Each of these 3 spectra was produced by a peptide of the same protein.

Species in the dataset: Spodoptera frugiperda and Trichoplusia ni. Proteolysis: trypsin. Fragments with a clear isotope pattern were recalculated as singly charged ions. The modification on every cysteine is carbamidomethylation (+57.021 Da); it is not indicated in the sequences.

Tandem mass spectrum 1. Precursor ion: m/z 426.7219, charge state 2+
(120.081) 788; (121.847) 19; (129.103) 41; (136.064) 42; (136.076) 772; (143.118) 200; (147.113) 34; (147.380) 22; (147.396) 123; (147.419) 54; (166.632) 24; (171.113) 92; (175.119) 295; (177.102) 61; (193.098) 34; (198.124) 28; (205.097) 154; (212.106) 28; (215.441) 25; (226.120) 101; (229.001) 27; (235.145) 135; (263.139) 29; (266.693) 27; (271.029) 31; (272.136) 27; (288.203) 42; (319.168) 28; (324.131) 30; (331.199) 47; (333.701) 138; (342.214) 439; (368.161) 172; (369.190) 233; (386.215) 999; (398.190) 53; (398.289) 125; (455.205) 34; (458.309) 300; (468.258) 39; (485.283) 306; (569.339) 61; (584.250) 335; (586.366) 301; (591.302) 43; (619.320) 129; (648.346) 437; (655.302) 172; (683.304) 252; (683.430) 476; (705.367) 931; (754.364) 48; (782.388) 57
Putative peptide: FGYVPNR 95%
Matched peaks:
175.119,y1
386.215,y3
485.283,y4
648.346,y5
705.367,y6
205.097,b2
368.161,b3
272.136,y2-NH3
369.190,y3-NH3
468.258,y4-NH3
177.102,a2
235.145,internal-YV-CO
263.139,internal-YV
120.081,Imm-F
136.076,Imm-Y

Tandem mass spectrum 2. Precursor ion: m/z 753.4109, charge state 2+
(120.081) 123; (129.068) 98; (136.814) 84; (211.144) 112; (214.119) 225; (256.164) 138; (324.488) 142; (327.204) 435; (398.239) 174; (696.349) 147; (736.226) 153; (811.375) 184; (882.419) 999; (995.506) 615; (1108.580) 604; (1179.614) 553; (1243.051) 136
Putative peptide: AAALALLADMLNYR 99%
Matched peaks:
696.349,y5
811.375,y6
882.419,y7
995.506,y8
1108.580,y9
1179.614,y10
214.119,b3
327.204,b4
398.239,b5
256.164,internal-AAL

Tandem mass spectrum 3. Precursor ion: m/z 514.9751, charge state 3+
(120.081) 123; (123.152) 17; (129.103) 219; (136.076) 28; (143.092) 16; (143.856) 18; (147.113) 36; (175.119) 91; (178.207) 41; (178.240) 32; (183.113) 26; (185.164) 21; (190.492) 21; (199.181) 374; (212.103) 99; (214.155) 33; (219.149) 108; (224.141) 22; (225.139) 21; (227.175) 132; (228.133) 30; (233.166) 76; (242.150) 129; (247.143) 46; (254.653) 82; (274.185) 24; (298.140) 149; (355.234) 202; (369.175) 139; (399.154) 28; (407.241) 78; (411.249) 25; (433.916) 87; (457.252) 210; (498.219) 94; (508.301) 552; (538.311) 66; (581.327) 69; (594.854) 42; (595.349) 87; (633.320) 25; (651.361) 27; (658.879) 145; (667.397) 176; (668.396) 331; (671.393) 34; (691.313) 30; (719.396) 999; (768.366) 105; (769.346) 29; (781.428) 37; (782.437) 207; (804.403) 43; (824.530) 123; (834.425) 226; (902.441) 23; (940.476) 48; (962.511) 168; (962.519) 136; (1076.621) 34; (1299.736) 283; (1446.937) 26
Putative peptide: LLQLIKDPNPHVR 99%
Matched peaks:
175.119,y1
274.185,y2
411.249,y3
508.301,y4
254.653,y4²⁺
719.396,y6
834.425,y7
962.519,y8
538.311,y9²⁺
594.854,y10²⁺
658.879,y11²⁺
227.175,b2
355.234,b3
824.530,b7
1299.736,y11-NH3
199.181,a2
212.103,internal-PN
214.155,internal-LQ-CO
242.150,internal-LQ

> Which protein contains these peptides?
Maestro heat-like repeat-containing protein family member 1 (LOC113506907, A0A7E5WZ73, Trichoplusia ni).